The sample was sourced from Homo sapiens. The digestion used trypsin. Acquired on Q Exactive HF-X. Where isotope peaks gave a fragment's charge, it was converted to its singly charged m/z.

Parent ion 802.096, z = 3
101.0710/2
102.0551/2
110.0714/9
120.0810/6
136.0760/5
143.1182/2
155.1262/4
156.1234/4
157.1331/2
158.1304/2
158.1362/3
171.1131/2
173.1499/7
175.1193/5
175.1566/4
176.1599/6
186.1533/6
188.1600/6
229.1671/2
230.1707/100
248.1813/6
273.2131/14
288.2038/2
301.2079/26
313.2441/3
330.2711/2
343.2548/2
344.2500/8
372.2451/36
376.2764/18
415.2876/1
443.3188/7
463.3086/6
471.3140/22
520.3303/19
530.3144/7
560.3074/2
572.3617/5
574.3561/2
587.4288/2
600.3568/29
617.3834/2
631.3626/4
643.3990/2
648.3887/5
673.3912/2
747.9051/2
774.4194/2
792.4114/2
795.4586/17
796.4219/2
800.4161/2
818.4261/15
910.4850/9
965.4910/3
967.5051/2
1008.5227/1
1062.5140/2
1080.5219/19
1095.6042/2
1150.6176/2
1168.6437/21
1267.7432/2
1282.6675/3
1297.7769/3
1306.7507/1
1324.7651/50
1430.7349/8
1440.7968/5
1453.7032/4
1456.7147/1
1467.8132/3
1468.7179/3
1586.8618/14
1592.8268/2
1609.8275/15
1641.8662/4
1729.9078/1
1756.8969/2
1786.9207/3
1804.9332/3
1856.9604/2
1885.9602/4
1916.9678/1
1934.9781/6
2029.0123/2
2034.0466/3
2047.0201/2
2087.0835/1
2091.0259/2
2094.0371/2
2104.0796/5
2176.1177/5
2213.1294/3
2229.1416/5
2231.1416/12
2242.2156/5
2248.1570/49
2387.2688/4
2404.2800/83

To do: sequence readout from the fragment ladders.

The precursor ion (m/z 802.096, charge 3+) has a neutral mass of 2403.266 Da.

y series | from C-terminus | start H2O + H+ (19.018):
y1 376.2764: +357.2586 = K(+229.16)
y2 463.3086: +87.0322 = S
y3 520.3303: +57.0217 = G
y4 648.3887: +128.0584 = Q
y5 795.4586: +147.0699 = F
y6 910.4850: +115.0264 = D
y7 1267.7432: +357.2582 = K(+229.16)
y8 1324.7651: +57.0219 = G
y10 1586.8618: +262.0967 = possibly D + F, or M + M
y? 1804.9332: +218.0714 = possibly A + M(+15.99), or M + S
y? 2104.0796: +299.1464 = possibly L/I + W
Subtracting the last y ion from MH+: 300.19 = A with the terminal +229.16

From a start of one proton (1.007), the b ions read from the N-terminal end:
b1 301.2079: +300.2006 = A with the terminal +229.16
b2 372.2451: +71.0372 = A
b3 471.3140: +99.0689 = V
b4 600.3568: +129.0428 = E
b? 818.4261: +218.0693 = possibly A + M(+15.99), or M + S
b? 965.4910: +147.0649 = F
b? 1080.5219: +115.0309 = D
b? 1609.8275: +529.3056 = a gap (residues unknown)
b? 1756.8969: +147.0694 = F
b? 2029.0123: +272.1154 = a gap (residues unknown)
Delta mass, final b ion to full peptide (MH+ minus water): 357.25 = K(+229.16)

So far the sequence reads (tmt)-AAVE{218.0693}FDGK(tmt)DFQGSK(tmt), with masses in place of the unread parts.

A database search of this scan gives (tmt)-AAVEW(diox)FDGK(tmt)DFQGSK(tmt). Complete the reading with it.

The gap of 218.0693 is W(diox), calculated 218.069.
Whole peptide: calculated 2403.268 Da, measured 2403.266.

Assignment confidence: good, 90%
Annotation: 376.2764: y1, 463.3086: y2, 520.3303: y3, 648.3887: y4, 795.4586: y5, 910.4850: y6, 1267.7432: y7, 1324.7651: y8, 1586.8618: y10, 1804.9332: y11, 2104.0796: y14, 301.2079: b1, 372.2451: b2, 471.3140: b3, 600.3568: b4, 818.4261: b5, 965.4910: b6, 1080.5219: b7, 747.9051: b9^2, 1609.8275: b10, 1756.8969: b11, 2029.0123: b14, 631.3626: y4-17, 1306.7507: y8-18, 1786.9207: y11-18, 800.4161: b5-18, 1062.5140: b7-18, 273.2131: a1, 344.2500: a2, 443.3188: a3, 572.3617: a4, 796.4219: parent-17^3, 2404.2800: parent, 143.1182: int(AV-28), 171.1131: int(AV), 415.2876: int(GK(tmt)), 530.3144: int(DGK(tmt)), 101.0710: immonium Q, 102.0551: immonium E, 120.0810: immonium F, 230.1707: cleaved tag